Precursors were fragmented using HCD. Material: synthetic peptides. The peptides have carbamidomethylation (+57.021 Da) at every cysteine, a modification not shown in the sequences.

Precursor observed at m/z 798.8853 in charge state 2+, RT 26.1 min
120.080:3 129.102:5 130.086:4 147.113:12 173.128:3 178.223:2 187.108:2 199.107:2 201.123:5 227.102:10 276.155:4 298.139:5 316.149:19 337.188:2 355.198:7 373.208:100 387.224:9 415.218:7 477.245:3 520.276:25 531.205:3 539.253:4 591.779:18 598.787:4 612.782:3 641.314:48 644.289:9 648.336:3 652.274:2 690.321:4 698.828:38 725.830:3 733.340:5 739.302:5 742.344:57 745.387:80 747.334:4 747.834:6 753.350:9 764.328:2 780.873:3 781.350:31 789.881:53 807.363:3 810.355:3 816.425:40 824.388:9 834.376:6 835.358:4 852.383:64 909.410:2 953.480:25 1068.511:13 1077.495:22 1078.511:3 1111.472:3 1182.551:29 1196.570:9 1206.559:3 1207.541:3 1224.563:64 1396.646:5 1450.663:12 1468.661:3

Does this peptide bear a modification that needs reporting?
Negative.

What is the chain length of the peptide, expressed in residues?
It has 14 residues.

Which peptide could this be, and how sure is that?
ISDVNDHAPQFPEK
Reliability: very high, 99%

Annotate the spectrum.
y3: 373.21
y6: 745.39
b8: 852.38
b11: 1224.56
y13++: 742.34
precursor-H2O++: 789.88
y11++: 641.31
y7: 816.43
y12++: 698.83
b7: 781.35
y10: 1182.55
y4: 520.28
y8: 953.48
b10: 1077.50
b3: 316.15
y10++: 591.78
y9: 1068.51
y1: 147.11
b13: 1450.66
int(PE): 227.10
a4: 387.22
b6: 644.29
a11: 1196.57
a8: 824.39
a7: 753.35
b4: 415.22
y3-H2O: 355.20
b8-H2O: 834.38
b3-H2O: 298.14
y12: 1396.65
b2: 201.12
y13-H2O++: 733.34
y1-H2O: 129.10
b10++: 539.25
y2: 276.16
b8-NH3: 835.36
y12-NH3++: 690.32
y1-NH3: 130.09
b11++: 612.78
b11-H2O: 1206.56
y5: 648.34
y8++: 477.25
b11-NH3: 1207.54
a2: 173.13
b13++: 725.83
immonium F: 120.08
b7-NH3: 764.33
int(PE-CO): 199.11

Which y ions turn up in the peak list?
y1, y2, y3, y4, y5, y6, y7, y8, y9, y10, y11, y12 and y13.

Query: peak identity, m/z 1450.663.
It is b13 at m/z 1450.663: the first 13 residues (ISDVNDHAPQFPE), charge 1+.

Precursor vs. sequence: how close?
Expected m/z 798.8863; deviation -1.2 ppm.

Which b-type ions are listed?
b2, b3, b4, b6, b7, b8, b10, b11 and b13.